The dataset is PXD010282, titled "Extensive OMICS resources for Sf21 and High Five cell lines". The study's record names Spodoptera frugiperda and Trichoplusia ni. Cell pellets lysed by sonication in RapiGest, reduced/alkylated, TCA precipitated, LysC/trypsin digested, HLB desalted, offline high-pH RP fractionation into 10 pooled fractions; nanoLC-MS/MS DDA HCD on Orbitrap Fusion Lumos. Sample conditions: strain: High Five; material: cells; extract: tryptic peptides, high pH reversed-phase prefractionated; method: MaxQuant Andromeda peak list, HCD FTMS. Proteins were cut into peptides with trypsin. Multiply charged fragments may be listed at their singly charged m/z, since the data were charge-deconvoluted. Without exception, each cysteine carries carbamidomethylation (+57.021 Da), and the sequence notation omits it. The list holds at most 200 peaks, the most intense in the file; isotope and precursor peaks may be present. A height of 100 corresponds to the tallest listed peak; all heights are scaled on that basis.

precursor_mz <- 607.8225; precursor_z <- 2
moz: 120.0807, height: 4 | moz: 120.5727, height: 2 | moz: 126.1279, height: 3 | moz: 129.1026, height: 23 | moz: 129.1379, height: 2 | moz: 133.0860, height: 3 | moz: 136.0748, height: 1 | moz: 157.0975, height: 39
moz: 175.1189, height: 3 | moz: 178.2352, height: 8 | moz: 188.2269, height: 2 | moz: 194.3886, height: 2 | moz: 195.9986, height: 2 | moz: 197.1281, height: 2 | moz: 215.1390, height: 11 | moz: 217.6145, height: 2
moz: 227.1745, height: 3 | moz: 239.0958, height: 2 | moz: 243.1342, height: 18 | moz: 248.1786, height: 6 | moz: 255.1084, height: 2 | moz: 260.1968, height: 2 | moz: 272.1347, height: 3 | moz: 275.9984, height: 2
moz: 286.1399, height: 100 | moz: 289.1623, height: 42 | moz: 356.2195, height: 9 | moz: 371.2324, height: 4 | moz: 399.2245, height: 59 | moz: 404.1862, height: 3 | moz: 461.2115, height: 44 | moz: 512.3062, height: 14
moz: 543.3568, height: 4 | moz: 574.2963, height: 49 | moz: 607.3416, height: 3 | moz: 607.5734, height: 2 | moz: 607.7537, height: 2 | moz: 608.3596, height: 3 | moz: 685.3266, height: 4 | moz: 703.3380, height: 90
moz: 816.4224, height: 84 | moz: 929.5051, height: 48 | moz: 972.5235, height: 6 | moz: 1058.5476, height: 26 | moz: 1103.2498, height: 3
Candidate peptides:
  (+43.01)-LELLELGDNR, good, 90%
Modifications: carbamylation on the N-terminus
Intensity explained: 91%
Interpreted peaks: a1 = 129.1026 | b1 = 157.0975 | y1 = 175.1189 | internal EL-CO = 215.1390 | internal LL = 227.1745 | internal EL = 243.1342 | y2-NH3 = 272.1347 | b2 = 286.1399 | y2 = 289.1623 | internal ELL = 356.2195 | a3 = 371.2324 | b3 = 399.2245 | y3 = 404.1862 | y4 = 461.2115 | b4 = 512.3062 | y5 = 574.2963 | y6-H2O = 685.3266 | y6 = 703.3380 | y7 = 816.4224 | y8 = 929.5051 | y9 = 1058.5476